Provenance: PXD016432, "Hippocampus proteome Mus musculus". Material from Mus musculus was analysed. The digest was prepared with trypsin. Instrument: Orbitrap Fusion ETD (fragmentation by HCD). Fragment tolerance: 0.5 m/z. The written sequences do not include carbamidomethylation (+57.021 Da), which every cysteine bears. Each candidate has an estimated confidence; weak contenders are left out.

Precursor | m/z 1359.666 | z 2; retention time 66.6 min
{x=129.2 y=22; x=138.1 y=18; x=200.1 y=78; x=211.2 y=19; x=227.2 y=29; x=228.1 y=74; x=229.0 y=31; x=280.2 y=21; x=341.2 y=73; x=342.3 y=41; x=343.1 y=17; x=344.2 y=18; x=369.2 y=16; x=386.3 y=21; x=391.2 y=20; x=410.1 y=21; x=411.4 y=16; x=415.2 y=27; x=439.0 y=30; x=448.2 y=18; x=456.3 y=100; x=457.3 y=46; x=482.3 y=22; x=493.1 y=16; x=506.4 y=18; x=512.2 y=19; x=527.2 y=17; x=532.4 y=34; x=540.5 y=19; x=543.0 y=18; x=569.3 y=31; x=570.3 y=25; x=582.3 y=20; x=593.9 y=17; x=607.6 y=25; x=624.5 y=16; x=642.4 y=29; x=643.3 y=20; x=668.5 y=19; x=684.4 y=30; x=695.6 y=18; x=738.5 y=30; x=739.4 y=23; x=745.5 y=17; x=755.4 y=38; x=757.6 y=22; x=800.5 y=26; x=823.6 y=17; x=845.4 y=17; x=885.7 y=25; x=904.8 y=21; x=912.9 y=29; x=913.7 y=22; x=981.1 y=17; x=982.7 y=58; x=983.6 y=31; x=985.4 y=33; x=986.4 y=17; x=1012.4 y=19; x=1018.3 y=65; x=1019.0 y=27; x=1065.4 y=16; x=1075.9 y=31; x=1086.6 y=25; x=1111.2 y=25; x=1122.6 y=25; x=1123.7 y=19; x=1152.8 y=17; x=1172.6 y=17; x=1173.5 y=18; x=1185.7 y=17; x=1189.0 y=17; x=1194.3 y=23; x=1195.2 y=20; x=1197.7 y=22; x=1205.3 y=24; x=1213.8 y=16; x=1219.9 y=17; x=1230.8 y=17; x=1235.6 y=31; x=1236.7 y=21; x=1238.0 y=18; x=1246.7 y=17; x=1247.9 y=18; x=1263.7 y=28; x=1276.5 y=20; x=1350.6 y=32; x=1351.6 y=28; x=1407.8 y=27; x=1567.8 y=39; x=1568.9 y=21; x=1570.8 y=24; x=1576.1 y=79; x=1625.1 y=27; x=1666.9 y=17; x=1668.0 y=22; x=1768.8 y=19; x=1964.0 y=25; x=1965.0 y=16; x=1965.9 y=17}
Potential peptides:
#1 NLLDIDAPVTVCGDIHGQFFDLMK	secure, 99%
Backbone bonds with an ion: 12 of 23
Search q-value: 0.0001
Source protein: Protein phosphatase 3 catalytic subunit alpha (Ppp3ca, P63328)
Observed mass: 2717.317 Da
Order not fixed by the main ion series: N1-L2, P8-V11, C12-D14, G17-Q18, F19-D21, L22-K24
Fragment ions:
a2: 200.1
b2-NH3: 211.2
b2: 228.1
b3: 341.2
y3: 391.2
b4: 456.3
b5: 569.3
b6: 684.4
b7: 755.4
y6: 800.5
y17++: 982.7
y8: 985.4
y8 M+1: 986.4
y18++: 1018.3
y19++: 1075.9
y9: 1122.6
y9 M+1: 1123.7
y10: 1235.6
y10 M+1: 1236.7
y13: 1567.8
y13 M+1: 1568.9
y17: 1964.0
y17 M+1: 1965.0